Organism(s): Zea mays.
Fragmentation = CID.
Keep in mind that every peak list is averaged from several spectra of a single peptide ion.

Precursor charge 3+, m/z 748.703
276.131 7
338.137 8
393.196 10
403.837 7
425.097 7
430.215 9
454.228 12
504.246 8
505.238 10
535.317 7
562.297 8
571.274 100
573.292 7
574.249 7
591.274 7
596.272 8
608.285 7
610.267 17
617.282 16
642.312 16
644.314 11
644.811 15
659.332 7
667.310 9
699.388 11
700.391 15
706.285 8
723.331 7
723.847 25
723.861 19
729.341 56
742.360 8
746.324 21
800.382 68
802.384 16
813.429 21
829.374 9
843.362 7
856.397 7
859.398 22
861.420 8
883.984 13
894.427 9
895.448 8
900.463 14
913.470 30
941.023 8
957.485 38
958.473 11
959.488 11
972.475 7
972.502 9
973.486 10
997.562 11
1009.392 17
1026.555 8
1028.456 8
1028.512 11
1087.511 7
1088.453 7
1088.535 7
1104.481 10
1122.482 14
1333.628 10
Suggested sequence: PLQDYELLDQ[Deamidated]AGSGGPGLAWR [99%]
Mods: deamidation on Q10; Elemental formula: C100H150N26O33; Monoisotopic mass: 2243.0859 Da; Intensity explained: 22%; Backbone bonds with an ion: 11 of 20
Assigned peaks: b4 = 454.228; b5 = 617.282; y6 = 699.388; b6 = 746.324; y8 = 813.429; b7 = 859.398; y9 = 900.463; y10 = 957.485; y10 13C = 958.473; y10 13C2 = 959.488; b8 = 972.502; y11 = 1028.512; b9 = 1087.511